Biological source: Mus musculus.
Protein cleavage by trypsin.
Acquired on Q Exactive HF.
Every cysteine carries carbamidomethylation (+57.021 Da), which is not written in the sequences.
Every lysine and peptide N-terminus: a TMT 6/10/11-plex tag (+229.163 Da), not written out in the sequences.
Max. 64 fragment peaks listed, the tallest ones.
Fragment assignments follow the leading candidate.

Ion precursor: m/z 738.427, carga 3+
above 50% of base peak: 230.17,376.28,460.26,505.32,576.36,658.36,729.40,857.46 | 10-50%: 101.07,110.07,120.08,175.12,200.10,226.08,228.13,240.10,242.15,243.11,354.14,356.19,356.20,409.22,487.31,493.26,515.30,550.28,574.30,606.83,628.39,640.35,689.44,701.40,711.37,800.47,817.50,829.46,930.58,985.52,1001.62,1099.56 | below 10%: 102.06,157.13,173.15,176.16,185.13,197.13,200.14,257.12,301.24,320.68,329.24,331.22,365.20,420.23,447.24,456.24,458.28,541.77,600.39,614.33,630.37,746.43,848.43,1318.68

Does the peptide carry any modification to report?
No modification to report.

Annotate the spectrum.
376.28 y1, 505.32 y2, 576.36 y3, 689.44 y4, 817.50 y5, 930.58 y6, 1001.62 y7, 331.22 b1, 460.26 b2, 658.36 b4, 729.40 b5, 857.46 b6, 985.52 b7, 1099.56 b8, 487.31 y2-18, 800.47 y5-17, 640.35 b4-18, 630.37 a4, 701.40 a5, 829.46 a6, 157.13 internal-LA-28, 185.13 internal-LA, 200.10 internal-AQ, 200.14 internal-NL-28, 228.13 internal-NL, 242.15 internal-LQ, 243.11 internal-QN, 257.12 internal-QQ, 356.20 internal-QNL, 101.07 imm(Q), 102.06 imm(E), 230.17 tag ion

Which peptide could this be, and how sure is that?
TEPTAQQNLALQLAEK
Confidence: high, 99%
Other candidates: none

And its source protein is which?
Eukaryotic translation initiation factor 3 subunit C (Eif3c, Q8R1B4), residues 845 to 860.

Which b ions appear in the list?
b1, b2, b4, b5, b6, b7 and b8.

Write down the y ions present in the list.
y1, y2, y3, y4, y5, y6 and y7.